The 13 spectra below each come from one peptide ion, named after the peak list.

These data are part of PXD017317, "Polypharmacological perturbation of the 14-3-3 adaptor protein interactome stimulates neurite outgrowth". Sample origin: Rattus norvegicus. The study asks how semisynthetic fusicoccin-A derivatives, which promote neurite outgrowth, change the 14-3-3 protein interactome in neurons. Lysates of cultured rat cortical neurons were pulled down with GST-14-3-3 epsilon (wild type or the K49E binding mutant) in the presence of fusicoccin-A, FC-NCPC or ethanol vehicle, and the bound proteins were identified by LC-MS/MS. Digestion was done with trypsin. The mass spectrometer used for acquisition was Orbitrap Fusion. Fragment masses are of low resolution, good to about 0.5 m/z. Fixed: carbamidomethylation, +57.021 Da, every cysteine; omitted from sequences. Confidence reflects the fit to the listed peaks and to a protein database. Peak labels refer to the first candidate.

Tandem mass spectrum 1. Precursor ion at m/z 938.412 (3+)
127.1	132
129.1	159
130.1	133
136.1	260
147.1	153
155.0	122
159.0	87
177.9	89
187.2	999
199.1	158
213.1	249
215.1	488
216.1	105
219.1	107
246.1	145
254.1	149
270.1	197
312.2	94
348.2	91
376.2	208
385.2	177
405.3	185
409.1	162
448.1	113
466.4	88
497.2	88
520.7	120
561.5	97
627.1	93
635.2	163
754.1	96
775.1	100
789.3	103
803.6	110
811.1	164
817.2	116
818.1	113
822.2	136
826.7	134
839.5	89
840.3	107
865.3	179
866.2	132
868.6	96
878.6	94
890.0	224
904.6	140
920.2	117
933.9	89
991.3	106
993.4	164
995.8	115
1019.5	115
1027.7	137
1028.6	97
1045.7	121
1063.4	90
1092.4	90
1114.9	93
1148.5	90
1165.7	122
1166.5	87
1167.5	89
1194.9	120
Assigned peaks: {"y_1": 147.1, "y_2": 246.1, "y_8": 991.3, "y_9": 1092.4, "y_17(2+)": 1027.7, "b_2": 215.1, "b_4": 385.2, "y_1-H2O": 129.1, "a_2": 187.2, "imm(Y)": 136.1}
Leading candidate: TLLGPDYSDENDYTHTSYNAM[Oxidation]YVK (high)
Monoisotopic mass: 2812.2174 Da
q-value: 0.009
Residues whose order the peaks leave open: T1-L2, L3-G4, P5-Y7, S8-H15, S17-Y22

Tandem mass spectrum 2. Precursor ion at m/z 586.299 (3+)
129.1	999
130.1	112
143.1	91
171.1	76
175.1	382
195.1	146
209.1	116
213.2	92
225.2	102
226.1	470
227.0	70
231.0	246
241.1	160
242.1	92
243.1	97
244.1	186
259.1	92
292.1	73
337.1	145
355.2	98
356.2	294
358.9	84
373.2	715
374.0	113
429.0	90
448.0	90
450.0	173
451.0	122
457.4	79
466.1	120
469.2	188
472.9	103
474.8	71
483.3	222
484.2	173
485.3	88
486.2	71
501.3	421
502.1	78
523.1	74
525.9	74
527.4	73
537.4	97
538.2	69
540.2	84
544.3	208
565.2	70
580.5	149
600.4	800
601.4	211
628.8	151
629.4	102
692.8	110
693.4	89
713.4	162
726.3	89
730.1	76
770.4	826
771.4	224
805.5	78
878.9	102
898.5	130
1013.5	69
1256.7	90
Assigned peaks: {"y_1": 175.1, "y_3": 373.2, "y_5": 501.3, "y_6": 600.4, "y_8": 770.4, "y_9(2+)": 466.1, "b_11": 1256.7, "b_11(2+)": 628.8, "y_5-H2O": 483.3, "y_15-H2O(2+)": 805.5, "b_2-NH3": 241.1, "y_3-H2O or b_3-H2O": 355.2, "y_3-NH3 or b_3-NH3": 356.2, "b_13(2+) or y_13(2+)": 692.8, "p-H2O(3+)": 580.5, "y_5 13C": 502.1, "y_6 13C": 601.4, "y_8 13C": 771.4}
Leading candidate: EQDRARACVAVAGTPR (high)
Monoisotopic mass: 1755.8798 Da
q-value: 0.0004
Residues whose order the peaks leave open: E1-A7, V9-A10, A12-G13, T14-P15

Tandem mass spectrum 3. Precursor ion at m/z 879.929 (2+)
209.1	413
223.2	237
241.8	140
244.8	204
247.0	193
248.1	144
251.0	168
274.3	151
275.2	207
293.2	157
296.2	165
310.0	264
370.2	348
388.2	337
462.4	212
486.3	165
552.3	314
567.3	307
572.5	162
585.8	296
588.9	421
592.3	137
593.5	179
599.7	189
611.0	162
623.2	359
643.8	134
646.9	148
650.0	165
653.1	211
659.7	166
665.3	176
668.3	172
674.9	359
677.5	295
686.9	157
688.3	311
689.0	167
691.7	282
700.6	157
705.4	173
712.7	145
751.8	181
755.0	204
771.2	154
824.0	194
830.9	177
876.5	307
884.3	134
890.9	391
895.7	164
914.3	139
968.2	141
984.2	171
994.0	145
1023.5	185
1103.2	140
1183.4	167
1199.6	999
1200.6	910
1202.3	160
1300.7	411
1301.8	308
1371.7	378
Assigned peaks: {"y_4": 462.4, "y_6": 688.3, "y_11": 1199.6, "y_12": 1300.7, "y_13": 1371.7, "y_14(2+)": 755.0, "b_2": 251.0, "b_3": 388.2, "b_3-H2O": 370.2, "a_2": 223.2, "y_11 13C": 1200.6, "y_12 13C": 1301.8}
Leading candidate: IHHATPSQAQPEGETR (high)
Monoisotopic mass: 1757.8445 Da
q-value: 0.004
Residues whose order the peaks leave open: I1-H2, P6-Q10, P11-E12, G13-R16

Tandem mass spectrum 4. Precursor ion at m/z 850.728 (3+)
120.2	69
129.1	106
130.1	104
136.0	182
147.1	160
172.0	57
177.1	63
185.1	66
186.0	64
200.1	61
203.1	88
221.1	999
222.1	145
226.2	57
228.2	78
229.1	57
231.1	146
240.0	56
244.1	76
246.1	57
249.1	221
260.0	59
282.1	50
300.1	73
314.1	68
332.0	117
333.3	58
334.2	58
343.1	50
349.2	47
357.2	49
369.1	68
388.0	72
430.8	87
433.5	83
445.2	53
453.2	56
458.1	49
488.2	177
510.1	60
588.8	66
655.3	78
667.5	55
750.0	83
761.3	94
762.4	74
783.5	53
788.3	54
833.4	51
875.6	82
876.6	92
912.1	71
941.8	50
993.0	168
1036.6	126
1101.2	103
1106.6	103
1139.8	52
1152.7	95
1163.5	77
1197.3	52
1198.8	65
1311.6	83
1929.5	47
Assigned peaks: {"y_1": 147.1, "y_2": 260.0, "y_5": 488.2, "y_13": 1311.6, "y_19(2+)": 993.0, "y_20(2+)": 1036.6, "y_21(2+)": 1101.2, "b_2": 249.1, "y_1-H2O": 129.1, "y_3-NH3": 357.2, "b_2-H2O": 231.1, "b_3-H2O": 332.0, "a_2": 221.1, "y_17(2+) or y_9": 875.6, "imm(Y)": 136.0}
Leading candidate: TFTESYAARPDGDYTSSVNGGNIK (very high)
Monoisotopic mass: 2549.1670 Da
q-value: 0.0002
Residues whose order the peaks leave open: T1-F2, Y6-D11, G12-N19, G20-N22

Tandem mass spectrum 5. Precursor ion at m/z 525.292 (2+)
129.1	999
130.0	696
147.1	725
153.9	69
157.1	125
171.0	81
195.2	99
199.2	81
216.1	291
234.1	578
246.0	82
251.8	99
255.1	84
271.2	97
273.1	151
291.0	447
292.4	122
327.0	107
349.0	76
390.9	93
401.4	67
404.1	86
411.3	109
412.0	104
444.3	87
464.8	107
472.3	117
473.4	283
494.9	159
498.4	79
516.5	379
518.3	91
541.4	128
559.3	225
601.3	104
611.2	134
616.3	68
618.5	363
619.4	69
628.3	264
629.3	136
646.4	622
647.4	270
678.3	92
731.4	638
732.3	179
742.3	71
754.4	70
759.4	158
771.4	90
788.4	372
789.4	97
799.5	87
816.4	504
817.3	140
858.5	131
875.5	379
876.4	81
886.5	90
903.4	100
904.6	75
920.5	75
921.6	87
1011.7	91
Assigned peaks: {"y_1": 147.1, "y_2": 234.1, "y_3": 291.0, "y_4": 404.1, "y_8(2+)": 390.9, "b_3": 401.4, "b_4": 472.3, "b_5": 559.3, "b_6": 646.4, "b_7": 759.4, "b_8": 816.4, "b_9": 903.4, "y_2-H2O": 216.1, "b_6-H2O": 628.3, "b_7-NH3": 742.3, "b_8-NH3": 799.5, "b_9-NH3": 886.5, "a_1": 129.1, "a_4": 444.3, "p-H2O(2+)": 516.5, "b_6-H2O 13C": 629.3, "b_6 13C": 647.4, "b_8 13C": 817.3}
Leading candidate: RLMASSLGSK (very high)
Monoisotopic mass: 1048.5699 Da
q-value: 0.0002
Residues whose order the peaks leave open: R1-L2

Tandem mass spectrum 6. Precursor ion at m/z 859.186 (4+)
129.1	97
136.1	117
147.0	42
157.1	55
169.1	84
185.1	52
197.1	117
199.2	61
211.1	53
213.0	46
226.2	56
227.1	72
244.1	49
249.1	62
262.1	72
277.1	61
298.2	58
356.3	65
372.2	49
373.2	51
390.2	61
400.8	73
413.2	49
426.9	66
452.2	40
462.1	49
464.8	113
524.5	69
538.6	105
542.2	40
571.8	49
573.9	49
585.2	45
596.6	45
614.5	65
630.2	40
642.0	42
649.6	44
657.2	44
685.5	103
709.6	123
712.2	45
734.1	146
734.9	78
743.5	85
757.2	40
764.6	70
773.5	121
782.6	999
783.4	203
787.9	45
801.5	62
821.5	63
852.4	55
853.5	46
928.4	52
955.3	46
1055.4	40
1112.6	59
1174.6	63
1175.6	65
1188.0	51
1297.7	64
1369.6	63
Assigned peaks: {"y_2": 262.1, "y_3": 390.2, "y_6": 764.6, "y_7": 821.5, "y_10": 1112.6, "y_13": 1369.6, "y_13(2+)": 685.5, "y_14(2+)": 734.1, "b_6": 614.5, "b_7": 743.5, "b_8(2+)": 400.8, "b_13": 1297.7, "b_13(2+)": 649.6, "y_1-H2O": 129.1, "y_2-H2O": 244.1, "y_3-NH3": 373.2, "y_15(2+) or b_8-H2O": 782.6, "imm(Y)": 136.1}
Leading candidate: ATKSPEEGAETPVYLALLPPGAEGPHGQFVQDK (high)
Monoisotopic mass: 3432.7201 Da
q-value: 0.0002
Residues whose order the peaks leave open: A1-E6, A9-V13, Y14-P19, G21-E23, G24-H26, Q28-V30, D32-K33

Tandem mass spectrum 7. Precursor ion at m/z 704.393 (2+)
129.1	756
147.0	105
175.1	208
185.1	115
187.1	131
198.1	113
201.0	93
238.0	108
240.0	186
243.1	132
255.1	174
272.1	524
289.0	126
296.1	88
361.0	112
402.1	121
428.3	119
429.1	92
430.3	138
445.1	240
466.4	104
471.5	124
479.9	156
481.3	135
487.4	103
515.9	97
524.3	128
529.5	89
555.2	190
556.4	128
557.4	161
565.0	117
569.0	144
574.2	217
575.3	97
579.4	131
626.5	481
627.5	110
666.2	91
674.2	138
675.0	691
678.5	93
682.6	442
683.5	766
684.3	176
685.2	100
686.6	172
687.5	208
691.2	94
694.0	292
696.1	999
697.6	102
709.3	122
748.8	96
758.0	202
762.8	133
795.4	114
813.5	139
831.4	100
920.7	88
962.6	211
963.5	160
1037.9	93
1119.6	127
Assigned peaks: {"y_1": 175.1, "b_2": 185.1, "b_4": 428.3, "y_2-NH3 or b_3-NH3": 255.1, "y_2 or b_3": 272.1, "y_9(2+) or b_10(2+)": 569.0, "b_10-NH3 or y_9-NH3": 1119.6}
Leading candidate: LASRPTRPQEPR (very high)
Monoisotopic mass: 1406.7742 Da
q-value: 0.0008
Residues whose order the peaks leave open: L1-A2, S3-R4, P5-P11

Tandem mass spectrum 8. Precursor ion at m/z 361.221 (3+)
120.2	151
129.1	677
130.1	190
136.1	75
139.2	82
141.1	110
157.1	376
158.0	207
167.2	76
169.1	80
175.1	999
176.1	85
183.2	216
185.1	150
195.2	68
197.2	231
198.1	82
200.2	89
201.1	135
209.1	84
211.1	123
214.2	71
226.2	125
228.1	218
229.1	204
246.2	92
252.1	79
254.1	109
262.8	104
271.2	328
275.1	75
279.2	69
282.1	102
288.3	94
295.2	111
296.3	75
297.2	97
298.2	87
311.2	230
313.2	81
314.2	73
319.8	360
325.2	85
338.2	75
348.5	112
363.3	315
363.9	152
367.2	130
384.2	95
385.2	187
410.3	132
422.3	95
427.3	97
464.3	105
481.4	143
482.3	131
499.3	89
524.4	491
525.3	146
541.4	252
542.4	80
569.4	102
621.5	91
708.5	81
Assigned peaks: {"y_1": 175.1, "y_6(2+)": 363.3, "y_1-H2O": 157.1, "y_4(2+) or b_5(2+)": 271.2, "y_5(2+) or b_6(2+)": 319.8, "y_4 or b_5": 541.4}
Leading candidate: KIDSPPIRR (very high)
Monoisotopic mass: 1080.6404 Da
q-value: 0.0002
Residues whose order the peaks leave open: K1-D3, S4-R8

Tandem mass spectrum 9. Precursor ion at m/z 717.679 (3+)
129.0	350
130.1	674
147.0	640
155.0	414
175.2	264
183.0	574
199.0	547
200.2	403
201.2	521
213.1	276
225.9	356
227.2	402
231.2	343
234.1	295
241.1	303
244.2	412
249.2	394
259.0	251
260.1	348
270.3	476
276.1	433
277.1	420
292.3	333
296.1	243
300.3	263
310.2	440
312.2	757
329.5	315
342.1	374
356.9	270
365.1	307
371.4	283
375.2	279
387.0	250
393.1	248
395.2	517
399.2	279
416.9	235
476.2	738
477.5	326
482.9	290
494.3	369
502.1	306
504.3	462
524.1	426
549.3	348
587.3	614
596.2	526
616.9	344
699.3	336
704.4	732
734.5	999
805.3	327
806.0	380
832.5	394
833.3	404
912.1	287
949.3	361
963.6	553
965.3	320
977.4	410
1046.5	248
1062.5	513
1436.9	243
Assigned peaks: {"y_1": 175.2, "y_2": 276.1, "y_4": 476.2, "y_6": 704.4, "y_7": 832.5, "y_7(2+)": 416.9, "y_8": 963.6, "y_9": 1062.5, "y_12(2+)": 734.5, "y_14(2+)": 805.3, "b_2": 183.0, "b_3": 312.2, "y_2-NH3": 259.0, "y_3-H2O": 371.4, "a_2": 155.0, "y_10(2+) or b_6-NH3": 596.2}
Leading candidate: [Gln->pyro-Glu]-QAEETAAFEEVMKDLSLTR (very high)
Monoisotopic mass: 2150.0201 Da
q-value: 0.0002
Residues whose order the peaks leave open: Q1-A2, E4-T5, F8-E10, D14-L15, S16-L17

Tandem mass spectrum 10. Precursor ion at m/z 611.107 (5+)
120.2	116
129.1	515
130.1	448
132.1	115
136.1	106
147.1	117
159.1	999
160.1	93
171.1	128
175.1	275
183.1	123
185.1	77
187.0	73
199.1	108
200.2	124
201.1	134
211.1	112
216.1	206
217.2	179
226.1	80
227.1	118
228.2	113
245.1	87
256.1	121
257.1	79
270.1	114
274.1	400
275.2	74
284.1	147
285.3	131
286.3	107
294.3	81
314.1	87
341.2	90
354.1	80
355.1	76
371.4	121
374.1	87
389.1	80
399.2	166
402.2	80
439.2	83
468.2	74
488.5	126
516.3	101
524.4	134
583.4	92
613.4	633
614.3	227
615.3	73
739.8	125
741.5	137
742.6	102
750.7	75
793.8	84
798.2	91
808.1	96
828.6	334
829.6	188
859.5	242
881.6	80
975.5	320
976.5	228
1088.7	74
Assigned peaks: {"y_1": 175.1, "y_2": 274.1, "y_4": 516.3, "y_5": 613.4, "y_6": 741.5, "y_7": 828.6, "y_8": 975.5, "y_8(2+)": 488.5, "y_9": 1088.7, "b_2(2+)": 129.1, "b_4": 468.2, "b_9(2+)": 524.4, "y_6(2+) or b_3": 371.4, "imm(W)": 159.1, "y_5 13C": 614.3, "y_7 13C": 829.6, "y_8 13C": 976.5}
Leading candidate: KKNPFEESSEPWDSSTNLFSKPIEVR (very high)
Monoisotopic mass: 3050.4985 Da
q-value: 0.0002
Residues whose order the peaks leave open: N3-P4, F5-S9, E10-N17, I23-E24

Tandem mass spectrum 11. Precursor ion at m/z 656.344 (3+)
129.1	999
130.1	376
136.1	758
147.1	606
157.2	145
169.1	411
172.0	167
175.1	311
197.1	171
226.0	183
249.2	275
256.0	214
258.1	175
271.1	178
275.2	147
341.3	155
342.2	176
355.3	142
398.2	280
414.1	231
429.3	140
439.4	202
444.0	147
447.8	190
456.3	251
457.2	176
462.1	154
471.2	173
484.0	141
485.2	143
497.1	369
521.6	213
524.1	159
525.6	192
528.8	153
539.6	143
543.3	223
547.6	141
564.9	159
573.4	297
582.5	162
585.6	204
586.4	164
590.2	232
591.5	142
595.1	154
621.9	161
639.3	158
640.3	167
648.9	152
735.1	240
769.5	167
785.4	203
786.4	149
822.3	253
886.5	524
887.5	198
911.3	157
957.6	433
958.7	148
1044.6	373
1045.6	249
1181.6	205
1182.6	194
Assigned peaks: {"y_1": 175.1, "y_4": 456.3, "y_5": 543.3, "y_7": 785.4, "y_8": 886.5, "y_9": 957.6, "y_10": 1044.6, "y_11": 1181.6, "y_11(2+)": 591.5, "y_14(2+)": 735.1, "b_9(2+)": 462.1, "y_2-NH3": 271.1, "y_3-NH3": 342.2, "b_7-NH3": 640.3, "y_15-H2O(2+) or b_8-NH3": 769.5, "y_8 13C": 887.5, "y_9 13C": 958.7, "y_10 13C": 1045.6}
Leading candidate: KPVSSASEHSATELSPAIR (very high)
Monoisotopic mass: 1966.0120 Da
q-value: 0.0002
Residues whose order the peaks leave open: K1-S5, A6-E8, E13-L14, P16-I18

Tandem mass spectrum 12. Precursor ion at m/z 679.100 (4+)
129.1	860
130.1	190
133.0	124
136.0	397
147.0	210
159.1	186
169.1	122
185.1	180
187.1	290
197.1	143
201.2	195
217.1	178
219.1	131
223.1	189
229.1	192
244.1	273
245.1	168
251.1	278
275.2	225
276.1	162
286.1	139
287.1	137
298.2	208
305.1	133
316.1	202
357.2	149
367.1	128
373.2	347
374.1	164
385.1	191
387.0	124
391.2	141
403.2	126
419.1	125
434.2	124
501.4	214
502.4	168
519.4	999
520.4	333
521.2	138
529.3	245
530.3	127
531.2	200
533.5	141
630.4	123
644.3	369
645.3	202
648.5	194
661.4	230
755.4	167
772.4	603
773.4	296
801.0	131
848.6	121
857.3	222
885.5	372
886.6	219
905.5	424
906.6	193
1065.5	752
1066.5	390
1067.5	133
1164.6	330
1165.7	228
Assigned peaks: {"y_1": 147.0, "y_2": 275.2, "y_4": 519.4, "y_7": 848.6, "y_8": 905.5, "y_9": 1065.5, "y_10": 1164.6, "y_14(2+)": 801.0, "b_5": 529.3, "b_6": 644.3, "b_8": 885.5, "y_1-H2O": 129.1, "y_5-H2O": 630.4, "b_7-NH3": 755.4, "a_5 or y_4-H2O": 501.4, "b_7 or y_13(2+)": 772.4, "imm(Y)": 136.0, "y_4 13C": 520.4, "b_6 13C": 645.3, "b_8 13C": 886.6, "y_8 13C": 906.6, "y_9 13C": 1066.5, "y_10 13C": 1165.7}
Leading candidate: KISSLDQLVEGESYVCGSIEPFKK (very high)
Monoisotopic mass: 2712.3680 Da
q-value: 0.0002
Residues whose order the peaks leave open: K1-L5, Q7-L8, V9-E10, G11-Y14, S18-E20, P21-F22

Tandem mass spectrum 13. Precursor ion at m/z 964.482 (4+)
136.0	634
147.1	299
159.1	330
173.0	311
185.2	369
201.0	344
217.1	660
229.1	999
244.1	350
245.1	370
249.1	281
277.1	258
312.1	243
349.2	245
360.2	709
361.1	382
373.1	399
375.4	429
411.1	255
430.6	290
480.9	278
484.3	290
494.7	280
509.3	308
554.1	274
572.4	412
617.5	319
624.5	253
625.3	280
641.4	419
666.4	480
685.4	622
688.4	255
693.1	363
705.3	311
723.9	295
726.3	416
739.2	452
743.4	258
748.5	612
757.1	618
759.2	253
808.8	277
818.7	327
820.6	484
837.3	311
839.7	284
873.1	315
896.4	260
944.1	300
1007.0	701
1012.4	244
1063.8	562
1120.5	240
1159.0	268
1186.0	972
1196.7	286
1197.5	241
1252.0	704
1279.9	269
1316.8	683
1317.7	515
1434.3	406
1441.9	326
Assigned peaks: {"y_1": 147.1, "y_3(2+)": 159.1, "y_13": 1441.9, "y_14(2+)": 757.1, "y_19(2+)": 1007.0, "y_20(2+)": 1063.8, "y_21(2+)": 1120.5, "y_22(2+)": 1186.0, "y_24(2+)": 1316.8, "b_2": 229.1, "b_3": 360.2, "b_13(2+)": 743.4, "b_14(2+)": 808.8, "y_5-NH3": 484.3, "a_2": 201.0, "imm(Y)": 136.0}
Leading candidate: IDMYADGTQDLMMMIIGAPFKAPQEKEESLALAVK (high)
Monoisotopic mass: 3853.9014 Da
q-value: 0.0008
Residues whose order the peaks leave open: I1-D2, Y4-L11, G17-K21, P23-L32, A33-V34